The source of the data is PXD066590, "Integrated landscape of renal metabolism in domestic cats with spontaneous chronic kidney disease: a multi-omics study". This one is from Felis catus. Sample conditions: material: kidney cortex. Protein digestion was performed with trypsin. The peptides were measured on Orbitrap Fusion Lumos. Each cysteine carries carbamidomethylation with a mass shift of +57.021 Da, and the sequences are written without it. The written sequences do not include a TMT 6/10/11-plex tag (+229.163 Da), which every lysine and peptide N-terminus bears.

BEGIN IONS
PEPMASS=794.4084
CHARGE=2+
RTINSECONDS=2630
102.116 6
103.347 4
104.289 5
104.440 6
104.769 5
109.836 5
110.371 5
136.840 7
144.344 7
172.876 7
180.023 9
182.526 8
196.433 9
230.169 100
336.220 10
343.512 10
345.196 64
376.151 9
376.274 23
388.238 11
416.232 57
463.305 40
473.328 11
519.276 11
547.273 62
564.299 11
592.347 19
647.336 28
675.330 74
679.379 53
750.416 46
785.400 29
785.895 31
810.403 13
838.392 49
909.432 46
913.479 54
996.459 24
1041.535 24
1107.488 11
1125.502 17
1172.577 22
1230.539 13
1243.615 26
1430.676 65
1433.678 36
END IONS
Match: DAMQYASESK, 99%
Monoisotopic mass: 1586.8016 Da | Error: +0.4 ppm | Intensity explained: 79% | Bond coverage: 9 of 9 | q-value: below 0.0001 | Protein: Clathrin heavy chain (CLTC, A0ABI7Z5T9) | Protein's organism: Felis catus | Precursor neutral mass: 1586.802 Da
Identified fragments: 230.17 intact tag; 675.33 b4; 345.20 b1; 547.27 b3; 416.23 b2; 913.48 y6; 679.38 y4; 838.39 b5; 909.43 b6; 750.42 y5; 463.31 y2; 785.90 prec-NH3^2+; 785.40 prec-H2O^2+; 647.34 a4; 1243.62 y9; 996.46 b7; 1041.54 y7; 376.27 y1; 1172.58 y8; 592.35 y3; 1125.50 b8; 810.40 a5; 519.28 a3; 1107.49 b8-H2O; 388.24 a2